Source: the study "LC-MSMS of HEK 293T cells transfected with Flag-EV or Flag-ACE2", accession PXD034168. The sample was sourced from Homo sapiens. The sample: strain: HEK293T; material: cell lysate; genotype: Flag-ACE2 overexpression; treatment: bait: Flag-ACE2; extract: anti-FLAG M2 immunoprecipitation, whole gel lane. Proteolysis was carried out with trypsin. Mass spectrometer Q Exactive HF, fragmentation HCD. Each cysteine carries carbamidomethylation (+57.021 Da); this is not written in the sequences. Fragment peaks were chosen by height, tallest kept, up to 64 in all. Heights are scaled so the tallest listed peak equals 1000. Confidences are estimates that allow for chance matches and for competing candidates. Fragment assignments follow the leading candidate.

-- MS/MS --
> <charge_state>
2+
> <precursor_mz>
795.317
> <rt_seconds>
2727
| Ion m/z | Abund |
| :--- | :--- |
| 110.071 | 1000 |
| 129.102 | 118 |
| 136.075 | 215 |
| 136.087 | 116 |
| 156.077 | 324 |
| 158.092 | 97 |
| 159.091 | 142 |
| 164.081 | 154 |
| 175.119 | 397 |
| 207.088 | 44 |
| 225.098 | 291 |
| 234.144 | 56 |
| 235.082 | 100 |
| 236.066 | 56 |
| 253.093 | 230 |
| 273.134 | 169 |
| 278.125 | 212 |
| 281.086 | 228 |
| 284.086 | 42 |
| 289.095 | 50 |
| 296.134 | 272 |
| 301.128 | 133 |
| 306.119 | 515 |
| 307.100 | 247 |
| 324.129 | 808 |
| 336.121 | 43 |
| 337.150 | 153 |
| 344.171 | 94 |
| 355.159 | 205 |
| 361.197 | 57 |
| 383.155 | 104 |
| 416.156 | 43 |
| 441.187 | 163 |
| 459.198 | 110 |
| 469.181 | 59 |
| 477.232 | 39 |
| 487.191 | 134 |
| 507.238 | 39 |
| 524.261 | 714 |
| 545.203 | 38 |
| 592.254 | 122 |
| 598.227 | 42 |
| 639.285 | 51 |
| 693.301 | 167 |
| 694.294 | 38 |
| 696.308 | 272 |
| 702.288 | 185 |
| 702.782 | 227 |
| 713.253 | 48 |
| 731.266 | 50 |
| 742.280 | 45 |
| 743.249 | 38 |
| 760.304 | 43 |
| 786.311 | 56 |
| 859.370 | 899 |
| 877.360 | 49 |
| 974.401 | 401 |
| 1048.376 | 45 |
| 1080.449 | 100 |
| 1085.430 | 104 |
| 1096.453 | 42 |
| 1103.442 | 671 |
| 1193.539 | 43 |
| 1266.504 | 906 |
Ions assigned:
- y1 +R, 175.12
- y2 +W, 361.20
- y3 +Y, 524.26
- y4 +D, 639.29
- y5 +G, 696.31
- y6 +Y, 859.37
- y7 +D, 974.40
- y8 +E, 1103.44
- y9 +Y, 1266.50
- y10^2 +H, 702.29
- b3 +AN(+0.98)H, 324.13
- b4 +Y, 487.19
- b6 +ED, 731.27
- y1-NH3, 158.09
- y2-NH3, 344.17
- y3-NH3, 507.24
- y8-H2O, 1085.43
- b3-H2O, 306.12
- b3-NH3, 307.10
- b4-H2O, 469.18
- b5-H2O, 598.23
- b6-H2O, 713.25
- a3, 296.13
- a4, 459.20
- precursor-H2O^2, 786.31
- internal N(+0.98)H-CO, 225.10
- internal N(+0.98)H, 253.09
- internal HY-CO, 273.13
- internal HY, 301.13
- internal DYG, 336.12
- internal N(+0.98)HY, 416.16
- immonium H, 110.07
- immonium Y, 136.08
- immonium W, 159.09
Proposed peptides: {"AN(+0.98)HYEDYGDYWR": 0.95}
PTMs: deamidation on N2 | Bond coverage: 10 of 11 | Protein: Angiotensin-converting enzyme 2 (ACE2, Q9BYF1) | Location: 193-204 | Species: Homo sapiens | Precursor neutral mass: 1588.619 Da | Residues the ladder does not order: A1-N2